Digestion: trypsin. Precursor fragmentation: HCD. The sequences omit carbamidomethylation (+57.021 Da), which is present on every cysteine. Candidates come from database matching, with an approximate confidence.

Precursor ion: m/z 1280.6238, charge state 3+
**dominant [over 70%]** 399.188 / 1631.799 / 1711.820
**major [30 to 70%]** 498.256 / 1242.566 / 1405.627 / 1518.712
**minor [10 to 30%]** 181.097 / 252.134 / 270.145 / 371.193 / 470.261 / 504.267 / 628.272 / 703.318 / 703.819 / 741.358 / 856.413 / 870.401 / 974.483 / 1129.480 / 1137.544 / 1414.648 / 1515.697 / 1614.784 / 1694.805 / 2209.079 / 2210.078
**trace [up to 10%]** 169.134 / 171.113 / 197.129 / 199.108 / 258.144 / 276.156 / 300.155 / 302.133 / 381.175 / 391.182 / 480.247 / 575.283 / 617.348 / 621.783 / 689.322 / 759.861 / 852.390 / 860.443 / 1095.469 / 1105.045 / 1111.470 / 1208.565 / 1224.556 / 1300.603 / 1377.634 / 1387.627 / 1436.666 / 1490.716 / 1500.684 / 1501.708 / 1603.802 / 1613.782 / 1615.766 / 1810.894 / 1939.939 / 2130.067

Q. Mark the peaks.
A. 1711.820 = y14, 1631.799 = b14, 399.188 = internal PTAE, 1518.712 = b13, 1405.627 = b12, 1242.566 = b11, 498.256 = internal PTAEV, 1129.480 = b10, 1515.697 = y12, 870.401 = b7, 2210.078 = y19 isotope, 1137.544 = y9, 470.261 = internal NEIL, 270.145 = internal PTA, 741.358 = b6, 252.134 = internal PTA-H2O, 856.413 = y14 2+, 703.819 = b12 2+ isotope, 703.318 = b12 2+, 1414.648 = y11, 504.267 = y4, 181.097 = internal PT-H2O, 1694.805 = y14-NH3, 974.483 = y8, 628.272 = b5, 1614.784 = y13, 2209.079 = y19, 391.182 = y3, 1300.603 = y10, 199.108 = internal PT, 276.156 = y2, 1224.556 = b11-H2O, 1387.627 = b12-H2O, 169.134 = internal VP-CO, 1613.782 = b14-H2O, 617.348 = y5, 575.283 = internal PVTNY, 621.783 = b11 2+, 1377.634 = a12, 300.155 = internal LEG, 759.861 = b13 2+, 1111.470 = b10-H2O, 860.443 = y7, 171.113 = internal PT-CO, 1810.894 = y15, 197.129 = internal VP, 302.133 = internal TAE, 1603.802 = a14, 1105.045 = y19 2+, 852.390 = b7-H2O, 258.144 = y2-H2O, 1490.716 = b26 2+, 1939.939 = y16

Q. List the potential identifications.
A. EDVFHLEGSDLYLIPTAEVPVTNYYNNEILDEK
Assignment confidence: 99%

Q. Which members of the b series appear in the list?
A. b5, b6, b7, b10, b11, b12, b13, b14 and b26.

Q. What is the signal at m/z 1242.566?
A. The signal at m/z 1242.566 corresponds to b11, namely the first 11 residues (EDVFHLEGSDL), charge 1+.